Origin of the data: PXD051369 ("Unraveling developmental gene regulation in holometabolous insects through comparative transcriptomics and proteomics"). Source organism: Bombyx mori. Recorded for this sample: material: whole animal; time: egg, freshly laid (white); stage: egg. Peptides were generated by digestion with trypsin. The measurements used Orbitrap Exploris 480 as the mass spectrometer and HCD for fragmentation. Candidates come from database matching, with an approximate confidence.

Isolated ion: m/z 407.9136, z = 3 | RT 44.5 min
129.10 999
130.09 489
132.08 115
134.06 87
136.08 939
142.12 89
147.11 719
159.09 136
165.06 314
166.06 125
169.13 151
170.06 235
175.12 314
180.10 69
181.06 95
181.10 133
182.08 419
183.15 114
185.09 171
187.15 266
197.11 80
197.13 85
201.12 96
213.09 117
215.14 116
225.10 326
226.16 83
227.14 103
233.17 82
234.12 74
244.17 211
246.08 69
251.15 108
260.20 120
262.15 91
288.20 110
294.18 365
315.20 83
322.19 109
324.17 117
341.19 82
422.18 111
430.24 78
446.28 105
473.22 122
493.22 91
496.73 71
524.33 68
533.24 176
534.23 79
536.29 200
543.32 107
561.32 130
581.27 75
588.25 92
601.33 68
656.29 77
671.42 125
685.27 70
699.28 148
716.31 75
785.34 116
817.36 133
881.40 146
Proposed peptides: {"KPDPIKIDAPK": 0.99}
PTMs: none | Chemical formula: C56H96N14O16 | Calculated mass: 1220.7129 Da | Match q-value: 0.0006 | From protein: ATPase N2B (A0A8R2R6V7) | Residues: 102-112
Assignments: 147.11 is y1, 244.17 is y2, 315.20 is y3, 430.24 is y4, 543.32 is y5, 671.42 is y6, 226.16 is b2, 341.19 is b3, 129.10 is y1-H2O, 130.09 is y1-NH3, 227.14 is y2-NH3